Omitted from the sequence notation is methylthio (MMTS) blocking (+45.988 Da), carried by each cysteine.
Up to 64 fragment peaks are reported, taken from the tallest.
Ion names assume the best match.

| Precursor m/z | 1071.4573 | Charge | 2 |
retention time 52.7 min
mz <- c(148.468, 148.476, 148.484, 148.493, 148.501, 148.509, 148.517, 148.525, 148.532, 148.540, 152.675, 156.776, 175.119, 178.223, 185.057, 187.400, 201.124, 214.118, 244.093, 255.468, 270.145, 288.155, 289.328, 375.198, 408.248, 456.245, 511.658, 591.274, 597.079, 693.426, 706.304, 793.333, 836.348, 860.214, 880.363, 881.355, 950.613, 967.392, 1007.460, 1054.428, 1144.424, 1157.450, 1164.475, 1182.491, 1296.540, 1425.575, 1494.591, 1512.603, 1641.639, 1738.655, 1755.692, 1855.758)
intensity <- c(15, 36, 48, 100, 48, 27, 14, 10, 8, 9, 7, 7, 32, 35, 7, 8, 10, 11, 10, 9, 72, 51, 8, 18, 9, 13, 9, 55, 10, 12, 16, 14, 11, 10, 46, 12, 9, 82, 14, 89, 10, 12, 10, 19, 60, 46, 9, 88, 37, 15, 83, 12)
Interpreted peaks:
ion	m/z
y1	175.119
internal-SL	201.124
internal-VN	214.118
internal-NE	244.093
b3-H2O	270.145
b3	288.155
y3	375.198
internal-LVNE	456.245
y5	591.274
y6	706.304
y7	793.333
y8	880.363
y9	967.392
y10	1054.428
y11-H2O	1164.475
y11	1182.491
y12	1296.540
y13	1425.575
y14-H2O	1494.591
y14	1512.603
y15	1641.639
y16-NH3	1738.655
y16	1755.692
Ranking: {"SSLVNESENQSSSSDSEAER": "99%"}
Error: +0.4 ppm; Matched intensity: 63%; Source protein: Transcription factor 7-like 1 (Tcf7l1, Q9Z1J1); Species: Mus musculus; Measured neutral mass: 2140.900 Da; Order not shown by the fragments: S1-L3, S16-E17, A18-E19

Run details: Sample: Mus musculus. Sample details: strain: TSGFP trophoblast stem cell line; material: trophoblast stem cells; genotype: Tbl1x-3xFlag overexpression; treatment: PD0325901; dose: 3 µM; extract: anti-FLAG co-immunoprecipitation of nuclear extract, on-bead digest; method: Orbitrap Fusion Lumos. The peptides result from digestion with trypsin. Peptide fragmentation: HCD.